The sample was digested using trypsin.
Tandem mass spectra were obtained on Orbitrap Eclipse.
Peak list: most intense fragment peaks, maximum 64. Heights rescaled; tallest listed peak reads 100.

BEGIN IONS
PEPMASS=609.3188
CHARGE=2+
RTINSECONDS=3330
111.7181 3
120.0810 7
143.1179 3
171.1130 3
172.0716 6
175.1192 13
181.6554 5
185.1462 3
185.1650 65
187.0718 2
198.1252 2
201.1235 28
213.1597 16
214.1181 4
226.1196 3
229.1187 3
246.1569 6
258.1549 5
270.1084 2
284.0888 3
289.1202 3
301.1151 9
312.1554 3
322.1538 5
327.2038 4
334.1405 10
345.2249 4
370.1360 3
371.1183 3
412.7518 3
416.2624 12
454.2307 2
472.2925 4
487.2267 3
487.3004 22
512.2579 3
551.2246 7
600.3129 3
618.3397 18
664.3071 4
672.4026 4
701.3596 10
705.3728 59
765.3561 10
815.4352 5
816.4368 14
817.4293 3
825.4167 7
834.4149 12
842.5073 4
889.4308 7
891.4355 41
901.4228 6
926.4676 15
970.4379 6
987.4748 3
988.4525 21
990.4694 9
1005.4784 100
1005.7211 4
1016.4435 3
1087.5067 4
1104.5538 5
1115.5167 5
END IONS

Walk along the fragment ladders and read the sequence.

The neutral mass calculated from the precursor m/z 609.3188 and charge 2+ is 1216.623 Da.

y-ion ladder, read starting at the C-terminus, from H2O plus a proton (19.018):
y1 175.1192: +156.1014 = R
y2 246.1569: +71.0377 = A
y3 345.2249: +99.0680 = V
y4 416.2624: +71.0375 = A
y5 487.3004: +71.0380 = A
y6 618.3397: +131.0393 = M
y7 705.3728: +87.0331 = S
y8 834.4149: +129.0421 = E
y9 891.4355: +57.0206 = G
y10 1005.4784: +114.0429 = N
y11 1104.5538: +99.0754 = V
Step from the last y ion to MH+: 113.08 = L/I

Starting from a proton (1.007), the b series reads from the N-terminus:
b2 213.1597: +212.1524 = possibly L/I + V
b3 327.2038: +114.0441 = N

The matched sequence, LVNGESMAAVAR, has a theoretical mass of 1216.623 Da. Telling L from I takes more than these masses.

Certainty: near certain
Fragment ions: y10 = 1005.4784, a2 = 185.1650, y7 = 705.3728, y9 = 891.4355, y5 = 487.3004, y10-NH3 = 988.4525, y6 = 618.3397, b2 = 213.1597, y1 = 175.1192, y4 = 416.2624, y8 = 834.4149, NGE internal = 301.1151, y2 = 246.1569, NG internal = 172.0716, y11 = 1104.5538, y3 = 345.2249, VN internal = 214.1181, b3 = 327.2038, AV internal = 171.1130, y10-H2O = 987.4748, prec-H2O^2 = 600.3129, AV-CO internal = 143.1179, GE internal = 187.0718